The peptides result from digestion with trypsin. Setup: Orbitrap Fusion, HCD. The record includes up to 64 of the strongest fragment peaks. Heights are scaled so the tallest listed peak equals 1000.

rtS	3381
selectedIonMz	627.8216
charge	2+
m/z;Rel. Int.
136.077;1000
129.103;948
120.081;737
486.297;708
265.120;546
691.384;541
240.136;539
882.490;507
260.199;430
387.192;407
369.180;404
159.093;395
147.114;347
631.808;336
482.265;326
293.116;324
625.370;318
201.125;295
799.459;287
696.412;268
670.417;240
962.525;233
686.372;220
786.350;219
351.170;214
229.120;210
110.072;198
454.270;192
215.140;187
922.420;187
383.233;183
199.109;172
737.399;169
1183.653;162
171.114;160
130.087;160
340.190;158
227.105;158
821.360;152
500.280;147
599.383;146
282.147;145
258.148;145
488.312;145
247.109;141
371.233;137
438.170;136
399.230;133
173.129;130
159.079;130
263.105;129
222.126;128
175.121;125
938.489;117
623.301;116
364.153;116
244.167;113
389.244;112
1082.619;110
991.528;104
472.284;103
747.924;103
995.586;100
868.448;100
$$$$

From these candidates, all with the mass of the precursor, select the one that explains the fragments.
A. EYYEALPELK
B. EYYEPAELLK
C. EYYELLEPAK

A

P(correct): 99%
Interpreted peaks:
| m/z | ion |
|---|---|
| 136.077 | Y immonium |
| 129.103 | y1-18 |
| 486.297 | y4 |
| 265.120 | a2 |
| 260.199 | y2 |
| 147.114 | y1 |
| 293.116 | b2 |
| 799.459 | y7 |
| 670.417 | y6 |
| 962.525 | y8 |
| 130.087 | y1-17 |
| 340.190 | int(LPE) |
| 599.383 | y5 |
| 371.233 | y3-18 |
| 438.170 | b3-18 |
| 364.153 | int(YEA) |
| 389.244 | y3 |